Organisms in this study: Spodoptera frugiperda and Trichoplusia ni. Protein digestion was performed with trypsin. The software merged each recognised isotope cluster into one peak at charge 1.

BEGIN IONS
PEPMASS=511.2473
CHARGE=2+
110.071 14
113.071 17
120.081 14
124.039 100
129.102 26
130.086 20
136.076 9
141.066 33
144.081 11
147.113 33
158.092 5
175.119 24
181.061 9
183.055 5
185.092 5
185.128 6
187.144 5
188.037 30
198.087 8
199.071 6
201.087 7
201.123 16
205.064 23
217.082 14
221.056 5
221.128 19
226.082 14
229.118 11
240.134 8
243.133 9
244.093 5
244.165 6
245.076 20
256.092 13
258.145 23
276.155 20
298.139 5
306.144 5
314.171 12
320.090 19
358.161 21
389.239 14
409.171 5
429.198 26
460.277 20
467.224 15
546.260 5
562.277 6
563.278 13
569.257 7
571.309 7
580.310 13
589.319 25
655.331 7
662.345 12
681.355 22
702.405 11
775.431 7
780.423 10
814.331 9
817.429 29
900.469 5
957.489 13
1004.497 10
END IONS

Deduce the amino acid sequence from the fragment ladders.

Neutral mass 1020.480 Da (precursor m/z 511.2473, 2+).

y series, read from the C-terminus, starting from water plus a proton (19.018):
y1 147.113: +128.095 = K
y2 276.155: +129.042 = E
y3 389.239: +113.084 = L/I
y4 460.277: +71.038 = A
y5 589.319: +129.042 = E
y6 702.405: +113.086 = L/I
y7 817.429: +115.024 = D
Subtracting the last y ion from MH+: 204.06 = a gap consistent with G + M(+15.99)

For the b series, read from the N-terminus and start from a proton (1.007):
b2 205.064: +204.057 = a gap consistent with G + M(+15.99)
b3 320.090: +115.026 = D

What the steps support is {204.057}DLEALEK; they leave the rest open. Mass does not tell L from I, so L stands for either.

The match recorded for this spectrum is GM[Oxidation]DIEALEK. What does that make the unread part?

- GM[Oxidation]: calculated 204.057, observed 204.057
Total: 1020.480 Da calculated, 1020.480 Da from the precursor.

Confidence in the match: 0.99
Ions assigned:
- 147.113: y1
- 276.155: y2
- 389.239: y3
- 460.277: y4
- 589.319: y5
- 702.405: y6
- 817.429: y7
- 205.064: b2
- 320.090: b3
- 129.102: y1-18
- 130.086: y1-17
- 258.145: y2-18
- 571.309: y5-18
- 900.469: y8-64
- 141.066: b2-64
- 256.092: b3-64
- 569.257: b6-64
- 314.171: int(IEA)
- 358.161: int(DIE)
- 429.198: int(DIEA)